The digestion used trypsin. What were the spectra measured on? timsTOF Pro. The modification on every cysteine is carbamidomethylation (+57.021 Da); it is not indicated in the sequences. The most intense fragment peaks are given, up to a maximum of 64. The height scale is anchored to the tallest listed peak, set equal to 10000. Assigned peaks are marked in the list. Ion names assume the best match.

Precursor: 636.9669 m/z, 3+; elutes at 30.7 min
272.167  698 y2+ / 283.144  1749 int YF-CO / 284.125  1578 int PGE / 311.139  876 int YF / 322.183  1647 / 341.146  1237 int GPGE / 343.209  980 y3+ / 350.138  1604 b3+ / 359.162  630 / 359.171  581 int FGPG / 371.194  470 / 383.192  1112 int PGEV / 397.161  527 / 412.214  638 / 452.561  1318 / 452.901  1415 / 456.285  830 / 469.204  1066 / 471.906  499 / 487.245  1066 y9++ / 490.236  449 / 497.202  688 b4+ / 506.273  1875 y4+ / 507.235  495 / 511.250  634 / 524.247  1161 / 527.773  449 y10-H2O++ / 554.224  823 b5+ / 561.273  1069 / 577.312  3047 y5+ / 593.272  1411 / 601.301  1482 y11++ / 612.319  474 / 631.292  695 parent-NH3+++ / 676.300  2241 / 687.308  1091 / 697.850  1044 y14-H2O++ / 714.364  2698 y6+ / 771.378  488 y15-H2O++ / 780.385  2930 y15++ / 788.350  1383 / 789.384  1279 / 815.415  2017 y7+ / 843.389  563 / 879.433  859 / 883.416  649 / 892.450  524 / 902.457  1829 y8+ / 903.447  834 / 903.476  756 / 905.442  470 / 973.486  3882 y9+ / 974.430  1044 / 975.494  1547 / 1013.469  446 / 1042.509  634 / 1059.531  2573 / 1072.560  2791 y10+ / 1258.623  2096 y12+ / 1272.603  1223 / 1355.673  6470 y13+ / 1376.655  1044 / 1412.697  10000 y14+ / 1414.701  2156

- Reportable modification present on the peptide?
  Nope.

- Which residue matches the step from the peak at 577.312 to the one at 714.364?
  It works out to 137.052, which fits histidine (H) (residue mass 137.059).

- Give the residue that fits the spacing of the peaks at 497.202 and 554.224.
  With a residue mass of 57.021, glycine (G) matches the gap of 57.022.

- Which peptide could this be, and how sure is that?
  1. GEYFGPGEVASTHAYAPR	0.99
Probable second peptide in the scan: LAGELLDASNNR, charge 2, m/z 636.83; its peaks: 371.194: b4+; 490.236: y4+; 561.273: y5+; 676.300: y6+; 789.384: y7+